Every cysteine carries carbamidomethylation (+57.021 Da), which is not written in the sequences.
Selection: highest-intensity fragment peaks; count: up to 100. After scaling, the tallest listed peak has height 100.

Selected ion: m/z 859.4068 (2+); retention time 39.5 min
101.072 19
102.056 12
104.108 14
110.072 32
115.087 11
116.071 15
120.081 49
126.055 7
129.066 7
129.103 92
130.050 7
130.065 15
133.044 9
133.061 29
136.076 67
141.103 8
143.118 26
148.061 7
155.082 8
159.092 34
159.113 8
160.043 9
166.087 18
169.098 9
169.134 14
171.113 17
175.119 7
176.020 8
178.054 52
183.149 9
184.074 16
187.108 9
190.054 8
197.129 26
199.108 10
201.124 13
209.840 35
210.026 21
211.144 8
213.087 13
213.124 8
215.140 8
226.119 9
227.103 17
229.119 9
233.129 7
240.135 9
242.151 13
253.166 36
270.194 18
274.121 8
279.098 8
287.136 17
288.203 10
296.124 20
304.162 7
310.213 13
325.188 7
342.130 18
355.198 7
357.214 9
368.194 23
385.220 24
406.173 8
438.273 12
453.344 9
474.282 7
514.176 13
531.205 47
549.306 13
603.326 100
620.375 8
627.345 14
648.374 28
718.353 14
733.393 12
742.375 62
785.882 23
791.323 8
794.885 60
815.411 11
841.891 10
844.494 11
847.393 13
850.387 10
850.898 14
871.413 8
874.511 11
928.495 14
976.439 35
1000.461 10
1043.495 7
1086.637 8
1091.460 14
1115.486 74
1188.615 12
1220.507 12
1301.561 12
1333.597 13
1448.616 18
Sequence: LRDIEDEEDWIRE (confidence 0.99)
Mods: none; Theoretical neutral mass: 1716.7955 Da; Error: +2.1 ppm; Explained intensity: 34%; Backbone bonds with an ion: 11 of 12; Neutral mass: 1716.799 Da
Fragment annotation:
148.061  y_1
304.162  y_2
603.326  y_4
718.353  y_5
847.393  y_6
976.439  y_7
1091.460  y_8
1220.507  y_9
1333.597  y_10
1448.616  y_11
270.194  b_2
385.220  b_3
627.345  b_5
742.375  b_6
871.413  b_7
1000.461  b_8
1115.486  b_9
1301.561  b_10
785.882  b_12++
130.050  y_1-H2O
287.136  y_2-NH3
253.166  b_2-NH3
368.194  b_3-NH3
850.898  parent-NH3++
102.056  immonium E
159.092  immonium W

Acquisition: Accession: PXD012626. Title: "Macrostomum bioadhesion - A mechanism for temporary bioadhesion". The sample was obtained from Macrostomum lignano. Sample details: strain: DV1; material: tail tissue; extract: deglycosylated. Protease: Lys-N. MS/MS on Q Exactive, fragmentation by HCD.